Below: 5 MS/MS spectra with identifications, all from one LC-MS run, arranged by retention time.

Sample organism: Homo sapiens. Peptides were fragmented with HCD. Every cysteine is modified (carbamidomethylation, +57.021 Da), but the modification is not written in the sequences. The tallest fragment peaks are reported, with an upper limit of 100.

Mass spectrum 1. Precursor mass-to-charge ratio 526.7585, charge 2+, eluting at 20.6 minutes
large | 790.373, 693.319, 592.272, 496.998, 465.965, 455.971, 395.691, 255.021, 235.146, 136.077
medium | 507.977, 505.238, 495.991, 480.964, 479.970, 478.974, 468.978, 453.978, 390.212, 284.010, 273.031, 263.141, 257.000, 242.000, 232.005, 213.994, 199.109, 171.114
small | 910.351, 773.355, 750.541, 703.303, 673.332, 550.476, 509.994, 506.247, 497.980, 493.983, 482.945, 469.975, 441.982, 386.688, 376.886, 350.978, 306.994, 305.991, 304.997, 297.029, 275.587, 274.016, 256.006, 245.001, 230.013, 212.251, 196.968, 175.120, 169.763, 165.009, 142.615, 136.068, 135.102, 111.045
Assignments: y1 +R = 175.120, y3 +SQ = 390.212, y4 +D = 505.238, y5 +S = 592.272, y6 +T = 693.319, y7 +P = 790.373, y7++ = 395.691, b2 +YV = 263.141, y7-H2O++ = 386.688, a2 = 235.146, internal PT-CO = 171.114, internal PT = 199.109, immonium Y = 136.077
Top candidate: YVPTSDSQR [99%]

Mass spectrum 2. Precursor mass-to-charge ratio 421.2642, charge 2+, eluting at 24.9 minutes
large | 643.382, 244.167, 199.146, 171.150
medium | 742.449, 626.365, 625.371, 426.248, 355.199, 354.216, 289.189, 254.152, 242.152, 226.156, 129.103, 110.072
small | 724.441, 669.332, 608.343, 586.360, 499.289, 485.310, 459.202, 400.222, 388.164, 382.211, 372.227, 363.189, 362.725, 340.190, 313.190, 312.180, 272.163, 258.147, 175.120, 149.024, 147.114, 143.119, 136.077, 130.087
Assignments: y1 +K = 147.114, y2 +P = 244.167, y3 +Q = 372.227, y4 +L = 485.310, y5 +T = 586.360, y6 +G = 643.382, y7 +V = 742.449, b2 +VV = 199.146, y1-H2O = 129.103, y1-NH3 = 130.087, y2-H2O = 226.156, y3-H2O = 354.216, y3-NH3 = 355.199, y6-H2O = 625.371, y6-H2O++ = 313.190, y7-H2O = 724.441, y7-H2O++ = 362.725, a2 = 171.150, internal LQ = 242.152, internal GTL-H2O = 254.152, internal VGT = 258.147, internal GTL = 272.163, internal GTLQ = 400.222
Top candidate: VVGTLQPK [99%]

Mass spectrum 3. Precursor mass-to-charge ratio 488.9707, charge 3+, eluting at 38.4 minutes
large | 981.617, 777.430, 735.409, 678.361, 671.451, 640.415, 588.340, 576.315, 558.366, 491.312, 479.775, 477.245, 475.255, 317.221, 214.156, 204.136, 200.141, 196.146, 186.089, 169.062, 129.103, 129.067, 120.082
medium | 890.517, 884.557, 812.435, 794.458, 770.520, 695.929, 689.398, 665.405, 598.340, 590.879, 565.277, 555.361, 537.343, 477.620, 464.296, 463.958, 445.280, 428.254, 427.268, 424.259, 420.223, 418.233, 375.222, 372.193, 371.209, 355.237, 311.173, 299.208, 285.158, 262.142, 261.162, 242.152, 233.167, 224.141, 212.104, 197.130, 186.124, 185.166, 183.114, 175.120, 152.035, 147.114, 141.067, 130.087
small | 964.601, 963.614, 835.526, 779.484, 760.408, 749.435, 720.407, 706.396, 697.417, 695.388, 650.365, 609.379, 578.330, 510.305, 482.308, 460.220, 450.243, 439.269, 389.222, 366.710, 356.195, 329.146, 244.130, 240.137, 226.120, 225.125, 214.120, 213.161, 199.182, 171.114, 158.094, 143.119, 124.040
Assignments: y1 +K = 147.114, y2 +G = 204.136, y3 +I = 317.221, y4 +Q = 445.280, y5 +L = 558.366, y6 +I = 671.451, y7 +V = 770.520, y8 +N = 884.557, y9 +P = 981.617, y9++ = 491.312, y10++ +K = 555.361, y11++ +A = 590.879, y12++ +V = 640.415, b2 +GQ = 186.089, b3 +V = 285.158, b4 +A = 356.195, b7 +KPN = 695.388, b8 +V = 794.458, y1-H2O = 129.103, y1-NH3 = 130.087, y2-H2O = 186.124, y3-H2O = 299.208, y4-H2O = 427.268, y4-NH3 = 428.254, y13-NH3++ = 695.929, b2-NH3 = 169.062, b7-NH3 = 678.361, b8-NH3 = 777.430, b8-NH3++ = 389.222, b9-NH3 = 890.517, a2 = 158.094, internal PNV = 311.173, internal ILQ = 355.237, internal PNVI = 424.259, internal KPNV = 439.269, internal PNVIL = 537.343, internal PNVILQ = 665.405
Top candidate: GQVAKPNVILQIGK [99%]

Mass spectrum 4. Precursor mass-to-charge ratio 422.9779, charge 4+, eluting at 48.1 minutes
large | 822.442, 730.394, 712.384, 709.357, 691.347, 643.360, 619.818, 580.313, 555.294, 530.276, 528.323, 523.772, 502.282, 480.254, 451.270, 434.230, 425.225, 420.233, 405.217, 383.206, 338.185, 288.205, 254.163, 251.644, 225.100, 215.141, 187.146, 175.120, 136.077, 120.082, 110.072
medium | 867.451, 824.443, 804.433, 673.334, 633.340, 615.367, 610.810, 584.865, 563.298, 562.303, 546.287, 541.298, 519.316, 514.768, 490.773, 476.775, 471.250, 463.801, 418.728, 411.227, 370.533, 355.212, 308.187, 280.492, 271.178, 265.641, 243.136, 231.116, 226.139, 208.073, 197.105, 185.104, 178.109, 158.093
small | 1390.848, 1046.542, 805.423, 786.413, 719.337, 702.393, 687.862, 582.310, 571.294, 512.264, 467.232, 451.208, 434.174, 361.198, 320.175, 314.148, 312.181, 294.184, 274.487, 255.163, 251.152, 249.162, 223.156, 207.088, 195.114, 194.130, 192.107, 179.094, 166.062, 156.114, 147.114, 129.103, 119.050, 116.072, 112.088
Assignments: y1 +R = 175.120, y2 +L = 288.205, y3 +Y = 451.270, y3++ = 226.139, y4 +E = 580.313, y5 +E = 709.357, y6 +L = 822.442, y7++ +H = 480.254, y8 +S = 1046.542, y8++ = 523.772, b2 +PR = 254.163, b3 +E = 383.206, b3++ = 192.107, b4 +F = 530.276, b4++ = 265.641, b5 +L = 643.360, b6 +S = 730.394, b7 +H = 867.451, b7++ = 434.230, b8++ +L = 490.773, b9++ +E = 555.294, b9+++ = 370.533, b10++ +E = 619.818, y1-NH3 = 158.093, y2-NH3 = 271.178, y4-H2O = 562.303, y5-H2O = 691.347, y6-H2O = 804.433, y7-H2O++ = 471.250, y8-H2O++ = 514.768, b4-H2O = 512.264, b6-H2O = 712.384, b7-H2O++ = 425.225, b9-H2O++ = 546.287, b10-H2O++ = 610.810, a3 = 355.212, a4 = 502.282, a5 = 615.367, internal SH-CO = 197.105, internal SH-H2O = 207.088, internal LE-CO = 215.141, internal HL-CO = 223.156, internal SH = 225.100, internal LE = 243.136, internal HL = 251.152, internal LSH-H2O = 320.175, internal LSH = 338.185, internal SHLE = 467.232, immonium H = 110.072, immonium R-NH3 = 112.088, immonium F = 120.082, immonium Y = 136.077
Top candidate: PREFLSHLEEYLR [99%]

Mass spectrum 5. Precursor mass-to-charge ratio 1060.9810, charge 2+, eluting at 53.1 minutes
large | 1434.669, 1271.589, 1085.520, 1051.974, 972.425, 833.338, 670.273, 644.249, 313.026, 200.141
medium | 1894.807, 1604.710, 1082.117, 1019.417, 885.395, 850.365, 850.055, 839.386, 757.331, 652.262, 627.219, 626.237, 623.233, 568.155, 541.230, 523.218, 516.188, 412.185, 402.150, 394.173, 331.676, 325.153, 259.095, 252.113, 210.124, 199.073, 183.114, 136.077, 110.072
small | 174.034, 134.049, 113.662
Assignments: y3 +HMN(deam) = 402.150, y4 +N = 516.188, y5 +Q = 644.249, y6 +I = 757.331, y7 +Q = 885.395, y8 +S = 972.425, y9 +L = 1085.520, y10 +W = 1271.589, y11 +Y = 1434.669, b8 = 850.365, y5-NH3 = 627.219, b2-H2O = 210.124, b4-NH3 = 325.153, b5-NH3 = 412.185, b6-NH3 = 541.230, b7-NH3 = 670.273, b8-NH3 = 833.338, b9-NH3 = 1019.417, a2 = 200.141, precursor-H2O++ = 1051.974, internal NH = 252.113, internal EE = 259.095, immonium H = 110.072, immonium Y = 136.077
Top candidate: QVGGSEEYWLSQIQNHMN(deam) [98%]